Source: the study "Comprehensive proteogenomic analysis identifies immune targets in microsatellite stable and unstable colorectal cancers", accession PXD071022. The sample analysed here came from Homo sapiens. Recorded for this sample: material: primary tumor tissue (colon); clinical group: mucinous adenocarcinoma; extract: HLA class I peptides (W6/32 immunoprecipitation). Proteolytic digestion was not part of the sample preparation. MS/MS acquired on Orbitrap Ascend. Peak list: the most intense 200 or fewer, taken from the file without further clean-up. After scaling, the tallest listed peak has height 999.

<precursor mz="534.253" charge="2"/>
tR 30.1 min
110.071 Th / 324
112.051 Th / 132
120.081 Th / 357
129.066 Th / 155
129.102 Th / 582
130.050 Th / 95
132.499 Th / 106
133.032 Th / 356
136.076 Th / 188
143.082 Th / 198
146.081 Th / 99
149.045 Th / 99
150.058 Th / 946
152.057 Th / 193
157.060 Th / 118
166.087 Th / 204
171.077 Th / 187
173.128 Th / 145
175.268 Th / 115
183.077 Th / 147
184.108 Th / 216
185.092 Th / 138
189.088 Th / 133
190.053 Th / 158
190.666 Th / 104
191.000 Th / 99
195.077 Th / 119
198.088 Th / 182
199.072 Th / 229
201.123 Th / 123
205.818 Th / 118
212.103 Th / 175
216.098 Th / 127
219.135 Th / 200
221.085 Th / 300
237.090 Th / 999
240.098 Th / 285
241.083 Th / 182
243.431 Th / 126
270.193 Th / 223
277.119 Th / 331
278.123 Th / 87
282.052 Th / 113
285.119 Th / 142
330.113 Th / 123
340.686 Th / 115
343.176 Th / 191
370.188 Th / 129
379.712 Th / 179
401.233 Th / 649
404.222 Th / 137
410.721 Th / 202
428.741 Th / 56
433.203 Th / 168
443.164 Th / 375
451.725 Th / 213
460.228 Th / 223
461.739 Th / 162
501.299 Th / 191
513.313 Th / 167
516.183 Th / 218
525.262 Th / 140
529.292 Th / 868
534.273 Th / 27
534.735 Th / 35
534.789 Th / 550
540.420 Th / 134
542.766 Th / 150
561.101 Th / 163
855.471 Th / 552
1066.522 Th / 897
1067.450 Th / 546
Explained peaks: y1 (150.058), y2 (237.090), b2 (270.193), b3 (401.233), b4 (529.292), b6-H2O++ (343.176), a4 (501.299)
Hits:
* RIMQSSQSM - 90%
Mods: none; Elemental formula: C41H74N14O15S2; Explained intensity: 24%; Backbone bonds with an ion: 5 of 8; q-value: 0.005; Protein: Attractin (ATRN, O75882); Residues: 840-848; Taxon: Homo sapiens; Measured neutral mass: 1066.491 Da